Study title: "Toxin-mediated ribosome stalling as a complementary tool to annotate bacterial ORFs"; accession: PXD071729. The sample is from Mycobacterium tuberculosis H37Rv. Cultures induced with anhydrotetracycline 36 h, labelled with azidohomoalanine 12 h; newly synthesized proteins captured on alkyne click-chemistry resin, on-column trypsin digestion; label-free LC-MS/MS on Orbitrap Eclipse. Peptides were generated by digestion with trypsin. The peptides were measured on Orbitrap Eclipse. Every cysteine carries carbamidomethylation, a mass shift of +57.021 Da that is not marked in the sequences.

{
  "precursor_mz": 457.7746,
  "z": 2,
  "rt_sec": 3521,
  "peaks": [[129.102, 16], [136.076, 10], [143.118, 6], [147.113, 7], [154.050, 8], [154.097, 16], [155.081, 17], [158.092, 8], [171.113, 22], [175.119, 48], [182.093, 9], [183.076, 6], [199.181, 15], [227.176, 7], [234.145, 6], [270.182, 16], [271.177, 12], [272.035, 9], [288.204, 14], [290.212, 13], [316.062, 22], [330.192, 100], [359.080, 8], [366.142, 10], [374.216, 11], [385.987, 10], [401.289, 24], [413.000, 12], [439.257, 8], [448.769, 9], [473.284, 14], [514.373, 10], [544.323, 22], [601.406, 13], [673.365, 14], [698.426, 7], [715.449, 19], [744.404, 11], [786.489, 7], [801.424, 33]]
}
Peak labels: y1 at 175.12; y2 at 288.20; y3 at 401.29; y4 at 514.37; y5 at 601.41; y6 at 715.45; y7 at 786.49; y1-NH3 at 158.09; y2-NH3 at 271.18; y6-NH3 at 698.43; b2-H2O at 182.09; b2-NH3 at 183.08; precursor-H2O^2 at 448.77
Best match: QANSLLLR
Estimated confidence: 99%
Runners-up: none close
Modified residues: none
Calculated monoisotopic mass: 913.5345 Da
Precursor error: +0.1 ppm
Intensity explained: 30%
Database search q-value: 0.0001
Protein's organism: Mycobacterium tuberculosis
Precursor neutral mass: 913.535 Da
Further peaks fit a co-eluting peptide: LGAEAVAQR (2+, m/z 457.76): b2 at 171.11; y3 at 374.22; y4 at 473.28; y5 at 544.32; y6 at 673.37; y7 at 744.40; y8 at 801.42